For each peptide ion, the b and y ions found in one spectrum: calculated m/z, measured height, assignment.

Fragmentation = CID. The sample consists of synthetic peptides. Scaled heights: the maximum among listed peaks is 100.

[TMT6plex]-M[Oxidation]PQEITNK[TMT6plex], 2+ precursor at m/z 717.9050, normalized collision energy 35
377.21 29 b(1)
529.81 14 y(7)(2+)
591.37 29 y(3)
704.45 14 y(4)
1058.60 100 y(7)
1059.53 57 b(7)

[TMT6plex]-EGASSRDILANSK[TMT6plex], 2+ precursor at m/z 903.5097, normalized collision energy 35
359.21 5 b(1)
376.28 16 y(1)
416.23 4 b(2)
463.31 16 y(2)
487.27 5 b(3)
573.35 2 y(8)(2+)
574.30 5 b(4)
577.35 16 y(3)
616.86 2 y(9)(2+)
648.39 18 y(4)
660.38 4 y(10)(2+)
661.34 4 b(5)
672.36 4 b(11)(2+)
695.90 4 y(11)(2+)
715.88 16 b(12)(2+)
724.41 100 y(12)(2+)
761.47 14 y(5)
817.44 18 b(6)
874.56 63 y(6)
932.46 44 b(7)
989.58 14 y(7)
1045.55 9 b(8)
1145.68 4 y(8)
1158.63 14 b(9)
1229.67 12 b(10)
1232.72 4 y(9)
1319.75 2 y(10)
1343.71 11 b(11)
1390.79 2 y(11)
1430.74 12 b(12)
1447.81 11 y(12)

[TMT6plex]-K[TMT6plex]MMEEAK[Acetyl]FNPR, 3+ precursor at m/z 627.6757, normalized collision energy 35
272.17 12 y(2)
294.22 18 b(1)(2+)
352.20 3 y(5)(2+)
359.74 27 b(2)(2+)
386.21 6 y(3)
387.72 4 y(6)(2+)
425.26 30 b(3)(2+)
489.78 52 b(4)(2+)
516.76 1 y(8)(2+)
533.28 21 y(4)
554.30 58 b(5)(2+)
587.43 11 b(1)
589.82 27 b(6)(2+)
647.80 6 y(10)(2+)
674.87 100 b(7)(2+)
703.39 16 y(5)
718.47 8 b(2)
748.41 32 b(8)(2+)
774.43 35 y(6)
805.43 80 b(9)(2+)
849.51 3 b(3)
853.95 20 b(10)(2+)
903.47 25 y(7)
978.55 3 b(4)
1032.51 15 y(8)
1107.59 4 b(5)
1163.55 9 y(9)
1178.63 5 b(6)
1294.59 8 y(10)
1348.74 1 b(7)
1495.81 1 b(8)

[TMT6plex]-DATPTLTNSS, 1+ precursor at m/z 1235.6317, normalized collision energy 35
345.20 6 b(1)
416.23 25 b(2)
517.28 100 b(3)
521.26 1 y(5)
614.33 5 b(4)
715.38 52 b(5)
719.36 32 y(7)
820.40 8 y(8)
828.47 78 b(6)
891.44 3 y(9)
929.51 46 b(7)
1043.56 65 b(8)
1130.59 59 b(9)

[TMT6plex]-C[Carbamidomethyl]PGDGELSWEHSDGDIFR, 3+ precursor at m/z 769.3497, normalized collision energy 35
322.19 3 y(2)
390.20 24 b(1)
435.27 47 y(3)
473.72 24 y(8)(2+)
487.25 6 b(2)
538.24 9 y(9)(2+)
544.28 6 b(3)
550.30 3 y(4)
607.32 62 y(5)
631.28 24 y(10)(2+)
659.30 59 b(4)
674.80 29 y(11)(2+)
716.32 18 b(5)
722.35 44 y(6)
731.34 38 y(12)(2+)
749.34 62 b(11)(2+)
792.85 15 b(12)(2+)
795.86 3 y(13)(2+)
809.38 88 y(7)
824.37 35 y(14)(2+)
845.37 76 b(6)
850.36 41 b(13)(2+)
878.88 3 b(14)(2+)
881.89 6 y(15)(2+)
910.40 3 y(16)(2+)
936.39 74 b(15)(2+)
946.44 76 y(8)
958.45 47 b(7)
992.93 15 b(16)(2+)
1045.48 35 b(8)
1066.47 24 b(17)(2+)
1075.48 100 y(9)
1231.56 12 b(9)
1261.56 12 y(10)
1348.59 9 y(11)
1360.60 26 b(10)

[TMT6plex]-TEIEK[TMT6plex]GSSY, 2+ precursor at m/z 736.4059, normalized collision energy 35
269.11 2 y(2)
331.22 14 b(1)
450.24 3 y(6)(2+)
460.26 48 b(2)
530.33 54 b(5)(2+)
558.84 26 b(6)(2+)
571.30 3 y(8)(2+)
573.34 100 b(3)
602.35 64 b(7)(2+)
645.87 88 b(8)(2+)
702.39 44 b(4)
770.42 48 y(5)
899.47 27 y(6)
1012.55 49 y(7)
1059.65 2 b(5)
1141.59 28 y(8)

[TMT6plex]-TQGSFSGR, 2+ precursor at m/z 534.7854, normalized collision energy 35
175.12 33 y(1)
232.14 5 y(2)
277.14 6 y(5)(2+)
319.17 10 y(3)
331.22 39 b(1)
459.28 35 b(2)
466.24 14 y(4)
516.30 100 b(3)
553.27 9 y(5)
603.33 56 b(4)
610.29 48 y(6)
738.35 56 y(7)
750.40 85 b(5)
837.43 68 b(6)
894.45 71 b(7)

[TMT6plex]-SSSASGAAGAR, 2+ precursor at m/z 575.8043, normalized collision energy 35
175.12 36 y(1)
246.16 4 y(2)
295.16 1 y(7)(2+)
303.18 9 y(3)
317.20 48 b(1)
330.67 7 y(8)(2+)
374.21 14 y(4)
404.23 31 b(2)
417.71 3 y(10)(2+)
445.25 11 y(5)
491.27 40 b(3)
502.27 33 y(6)
562.30 49 b(4)
589.31 34 y(7)
649.34 38 b(5)
660.34 39 y(8)
706.36 58 b(6)
747.37 56 y(9)
777.39 100 b(7)
834.41 88 y(10)
848.43 93 b(8)
905.45 61 b(9)
976.49 82 b(10)

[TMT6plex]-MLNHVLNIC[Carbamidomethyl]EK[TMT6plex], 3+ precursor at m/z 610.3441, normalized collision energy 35
333.18 4 y(3)(2+)
363.20 76 b(4)(2+)
376.28 18 y(1)
389.72 2 y(4)(2+)
412.74 86 b(5)(2+)
446.74 3 y(5)(2+)
469.28 35 b(6)(2+)
474.29 2 b(2)
503.28 9 y(6)(2+)
505.32 23 y(2)
526.30 95 b(7)(2+)
552.82 4 y(7)(2+)
582.84 100 b(8)(2+)
588.34 32 b(3)
662.86 9 b(9)(2+)
665.35 86 y(3)
725.40 26 b(4)
727.38 16 b(10)(2+)
734.91 3 y(10)(2+)
778.43 23 y(4)
824.47 10 b(5)
892.48 38 y(5)
937.55 5 b(6)
1005.56 29 y(6)
1051.59 1 b(7)
1104.63 1 y(7)

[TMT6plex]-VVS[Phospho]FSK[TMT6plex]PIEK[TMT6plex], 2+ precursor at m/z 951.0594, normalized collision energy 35
329.24 9 b(1)
376.28 47 y(1)
428.31 13 b(2)
505.32 9 y(2)
536.86 6 y(5)(2+)
593.84 5 b(6)(2+)
595.31 2 b(3)
618.40 8 y(3)
642.36 10 b(7)(2+)
653.91 7 y(7)(2+)
698.90 11 b(8)(2+)
715.46 70 y(4)
737.41 4 y(8)(2+)
742.37 12 b(4)
763.43 100 b(9)(2+)
786.94 14 y(9)(2+)
829.41 17 b(5)
1072.71 19 y(5)
1159.75 14 y(6)
1186.66 24 b(6)
1306.81 32 y(7)
1396.80 4 b(8)
1473.81 4 y(8)
1525.84 10 b(9)
1572.88 3 y(9)